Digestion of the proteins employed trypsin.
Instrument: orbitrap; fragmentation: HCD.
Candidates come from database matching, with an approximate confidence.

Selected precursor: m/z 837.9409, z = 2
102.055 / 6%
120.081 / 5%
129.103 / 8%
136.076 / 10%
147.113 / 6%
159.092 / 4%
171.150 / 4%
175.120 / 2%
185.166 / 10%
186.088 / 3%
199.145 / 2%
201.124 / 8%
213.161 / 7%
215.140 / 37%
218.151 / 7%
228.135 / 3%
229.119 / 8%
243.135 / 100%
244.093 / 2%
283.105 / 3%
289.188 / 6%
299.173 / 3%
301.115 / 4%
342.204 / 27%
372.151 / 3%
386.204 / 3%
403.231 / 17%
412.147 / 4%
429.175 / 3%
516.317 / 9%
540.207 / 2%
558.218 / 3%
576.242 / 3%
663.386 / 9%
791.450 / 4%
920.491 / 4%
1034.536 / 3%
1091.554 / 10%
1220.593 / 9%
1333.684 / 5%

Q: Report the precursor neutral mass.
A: Computed: 1673.867 Da. Method: (m/z − 1.00728) × 2.

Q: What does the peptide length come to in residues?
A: The peptide has 15 residues.

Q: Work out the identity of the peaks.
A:
* 102.055 = imm E
* 120.081 = imm F
* 129.103 = y1-H2O
* 147.113 = y1
* 185.166 = internal-VL-CO
* 186.088 = internal-NA
* 201.124 = y2-NH3
* 213.161 = internal-VL
* 215.140 = a2
* 218.151 = y2
* 228.135 = internal-IN
* 229.119 = internal-EV
* 243.135 = b2
* 244.093 = internal-NE
* 283.105 = internal-EGN-H2O
* 289.188 = y3
* 299.173 = internal-INA
* 301.115 = internal-EGN
* 342.204 = b3
* 372.151 = internal-NEQ
* 386.204 = y4-NH3
* 403.231 = y4
* 429.175 = internal-GNEQ
* 516.317 = y5
* 663.386 = y6
* 791.450 = y7
* 920.491 = y8
* 1034.536 = y9
* 1091.554 = y10
* 1220.593 = y11
* 1333.684 = y12

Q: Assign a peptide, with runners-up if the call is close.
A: IEVLEGNEQFINAAK, very high, 99%

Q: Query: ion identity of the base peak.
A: That's b2 at m/z 243.135, in other words the first 2 residues (IE), charge 1+.